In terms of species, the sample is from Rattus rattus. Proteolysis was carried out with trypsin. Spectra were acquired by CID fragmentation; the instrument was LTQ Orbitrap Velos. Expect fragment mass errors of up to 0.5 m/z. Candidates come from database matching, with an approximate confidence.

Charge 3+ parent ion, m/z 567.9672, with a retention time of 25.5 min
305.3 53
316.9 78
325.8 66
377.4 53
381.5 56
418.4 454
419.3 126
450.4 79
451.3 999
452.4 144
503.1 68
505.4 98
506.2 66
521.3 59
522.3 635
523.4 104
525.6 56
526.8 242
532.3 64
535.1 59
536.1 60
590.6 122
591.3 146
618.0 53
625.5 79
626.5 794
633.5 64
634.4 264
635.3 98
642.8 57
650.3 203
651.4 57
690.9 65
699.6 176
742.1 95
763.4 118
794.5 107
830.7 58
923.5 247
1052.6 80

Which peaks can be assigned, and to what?
ion	m/z
y1 +K(+304.21)	451.3
y2 +A	522.3
y3 +Q	650.3
y3²⁺	325.8
y6²⁺ +C(+57.02)EE	535.1
y8²⁺ +SE	642.8
b1 +(+304.21)-L	418.4
b2 +S	505.4
b3 +E	634.4
b4 +C(+57.02)	794.5
b5 +E	923.5
b6 +E	1052.6
b6²⁺	526.8
b8²⁺ +QA	626.5
y3-NH3	633.5
y7-H2O²⁺ or b7²⁺	590.6
b1 iso1	419.3
y1 iso1	452.4
y2 iso1	523.4
b3 iso1	635.3
y3 iso1	651.4

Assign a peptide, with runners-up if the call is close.
(+304.21)-LSEC(+57.02)EEQAK(+304.21)
Reliability: 0.99